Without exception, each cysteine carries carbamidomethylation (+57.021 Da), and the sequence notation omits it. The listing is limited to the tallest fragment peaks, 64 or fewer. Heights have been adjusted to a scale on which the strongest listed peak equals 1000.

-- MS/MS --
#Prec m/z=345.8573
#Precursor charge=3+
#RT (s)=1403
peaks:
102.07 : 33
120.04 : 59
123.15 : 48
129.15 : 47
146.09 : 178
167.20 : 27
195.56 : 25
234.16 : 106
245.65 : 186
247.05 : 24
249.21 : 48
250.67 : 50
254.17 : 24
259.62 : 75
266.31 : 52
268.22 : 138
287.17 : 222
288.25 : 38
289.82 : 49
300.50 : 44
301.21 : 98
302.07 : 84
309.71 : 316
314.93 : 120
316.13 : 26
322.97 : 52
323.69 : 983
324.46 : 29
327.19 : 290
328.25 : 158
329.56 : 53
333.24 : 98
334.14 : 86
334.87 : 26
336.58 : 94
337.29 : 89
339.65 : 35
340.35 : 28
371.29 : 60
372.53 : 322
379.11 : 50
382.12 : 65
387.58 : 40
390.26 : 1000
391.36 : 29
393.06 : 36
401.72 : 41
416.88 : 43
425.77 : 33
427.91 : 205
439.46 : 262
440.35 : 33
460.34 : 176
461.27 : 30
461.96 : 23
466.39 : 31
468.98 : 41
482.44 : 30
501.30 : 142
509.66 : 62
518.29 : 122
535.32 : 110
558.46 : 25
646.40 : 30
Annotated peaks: 234.16 is y2, 333.24 is y3, 390.26 is y4, 371.29 is b3, 646.40 is b5, 323.69 is b5^2, 401.72 is b7^2, 501.30 is y5-NH3 or b4-NH3, 518.29 is y5 or b4, 120.04 is F immonium, 391.36 is y4 isotope
Proposed sequence: VRDFQGVSK (high)
Bonds covered: 4 of 8
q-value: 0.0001
Protein: Large ribosomal subunit protein uL5 (rplE, A6QJ80)
Position in protein: 111-119
Protein's organism: Staphylococcus aureus
Precursor neutral mass: 1034.550 Da

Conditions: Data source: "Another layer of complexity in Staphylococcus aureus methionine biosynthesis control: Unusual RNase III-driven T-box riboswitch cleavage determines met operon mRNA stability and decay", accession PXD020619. The sample analysed here came from Staphylococcus aureus subsp. aureus str. Newman. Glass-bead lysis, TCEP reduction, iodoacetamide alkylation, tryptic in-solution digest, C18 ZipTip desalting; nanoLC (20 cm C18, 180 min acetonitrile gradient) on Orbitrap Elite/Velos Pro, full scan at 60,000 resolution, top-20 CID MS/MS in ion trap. The protein sample was treated with trypsin for digestion. Fragmentation used: CID. Fragment m/z values are accurate only to about 0.5.